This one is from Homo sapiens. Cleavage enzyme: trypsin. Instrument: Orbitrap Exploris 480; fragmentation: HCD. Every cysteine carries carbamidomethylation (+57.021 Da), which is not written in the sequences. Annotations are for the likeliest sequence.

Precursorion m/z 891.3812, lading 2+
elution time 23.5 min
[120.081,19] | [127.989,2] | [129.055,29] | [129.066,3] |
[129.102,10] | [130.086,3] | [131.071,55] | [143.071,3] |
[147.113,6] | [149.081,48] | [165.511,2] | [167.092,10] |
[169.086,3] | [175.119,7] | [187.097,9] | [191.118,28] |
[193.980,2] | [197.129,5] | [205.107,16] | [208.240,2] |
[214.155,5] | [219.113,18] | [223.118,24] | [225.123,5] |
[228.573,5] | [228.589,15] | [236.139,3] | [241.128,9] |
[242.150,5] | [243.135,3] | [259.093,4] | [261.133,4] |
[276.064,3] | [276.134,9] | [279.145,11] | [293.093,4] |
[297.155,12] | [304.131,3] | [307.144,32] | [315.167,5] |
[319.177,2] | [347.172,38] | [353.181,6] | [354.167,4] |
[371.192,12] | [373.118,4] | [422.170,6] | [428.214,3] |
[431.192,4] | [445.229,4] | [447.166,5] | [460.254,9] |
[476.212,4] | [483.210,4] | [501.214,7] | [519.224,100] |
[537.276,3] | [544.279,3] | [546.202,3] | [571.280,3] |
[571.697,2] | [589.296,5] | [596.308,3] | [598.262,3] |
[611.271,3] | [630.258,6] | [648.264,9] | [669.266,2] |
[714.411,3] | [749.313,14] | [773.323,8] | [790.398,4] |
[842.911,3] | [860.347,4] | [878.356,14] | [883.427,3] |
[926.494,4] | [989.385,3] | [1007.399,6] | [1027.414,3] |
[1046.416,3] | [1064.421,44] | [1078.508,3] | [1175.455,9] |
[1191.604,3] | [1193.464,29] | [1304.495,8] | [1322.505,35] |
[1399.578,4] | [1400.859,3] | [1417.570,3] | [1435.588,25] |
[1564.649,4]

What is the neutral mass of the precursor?
Using (m/z − 1.00728) × 2, the mass is 1780.748 Da.

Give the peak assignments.
147.11 y1
307.14 y2
422.17 y3
519.22 y4
648.26 y5
749.31 y6
878.36 y7
1007.40 y8
1064.42 y9
1193.46 y10
1322.51 y11
1435.59 y12
219.11 b2
347.17 b3
460.25 b4
589.30 b5
129.10 y1-H2O
130.09 y1-NH3
501.21 y4-H2O
630.26 y5-H2O
860.35 y7-H2O
989.39 y8-H2O
1046.42 y9-H2O
1175.46 y10-H2O
1304.50 y11-H2O
1417.57 y12-H2O
773.32 y13-H2O^2
191.12 a2
319.18 a3
214.16 internal QL-CO
225.12 internal LE-H2O
242.15 internal QL
243.14 internal LE
259.09 internal EE
276.06 internal DC
276.13 internal FQ
353.18 internal QLE-H2O
371.19 internal QLE
373.12 internal PDC
120.08 F immonium

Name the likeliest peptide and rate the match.
AFQLEEGEETEPDCK
Probability: 99%
Competing matches: none in contention

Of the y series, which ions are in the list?
y1, y2, y3, y4, y5, y6, y7, y8, y9, y10, y11 and y12.

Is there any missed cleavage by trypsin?
Zero missed sites.